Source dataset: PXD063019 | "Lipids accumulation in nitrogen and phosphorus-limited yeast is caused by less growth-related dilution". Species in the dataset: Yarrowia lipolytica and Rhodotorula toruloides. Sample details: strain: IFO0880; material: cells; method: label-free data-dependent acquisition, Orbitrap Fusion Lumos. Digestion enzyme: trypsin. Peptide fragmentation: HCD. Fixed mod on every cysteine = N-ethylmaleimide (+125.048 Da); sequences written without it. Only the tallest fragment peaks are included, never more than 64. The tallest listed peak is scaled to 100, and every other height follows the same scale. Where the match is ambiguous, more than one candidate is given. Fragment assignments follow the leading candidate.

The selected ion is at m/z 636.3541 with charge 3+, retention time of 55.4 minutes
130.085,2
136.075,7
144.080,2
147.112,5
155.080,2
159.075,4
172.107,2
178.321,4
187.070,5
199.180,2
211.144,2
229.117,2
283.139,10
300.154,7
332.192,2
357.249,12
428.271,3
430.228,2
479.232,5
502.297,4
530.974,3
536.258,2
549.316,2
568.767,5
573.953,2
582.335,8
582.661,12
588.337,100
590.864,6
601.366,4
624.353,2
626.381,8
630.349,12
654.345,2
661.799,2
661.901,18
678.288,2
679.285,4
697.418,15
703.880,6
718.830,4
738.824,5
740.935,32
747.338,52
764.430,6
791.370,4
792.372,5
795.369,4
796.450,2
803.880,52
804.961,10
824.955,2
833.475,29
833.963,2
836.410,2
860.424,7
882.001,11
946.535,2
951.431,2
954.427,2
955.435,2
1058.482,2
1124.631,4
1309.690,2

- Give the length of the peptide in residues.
  20 residues in total.

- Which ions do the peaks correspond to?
  130.085 (y1-NH3), 147.112 (y1), 283.139 (int. PGQ), 357.249 (y3), 588.337 (y18+++), 590.864 (y11++), 626.381 (y12++), 630.349 (precursor-H2O+++), 661.901 (y13++), 697.418 (y14++), 740.935 (y15++), 796.450 (y16-NH3++), 804.961 (y16++), 824.955 (y17-NH3++), 833.475 (y17++), 882.001 (y18++)

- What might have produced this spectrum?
  GSPGQSAAAPARPVFGVPLK
P(correct): 0.99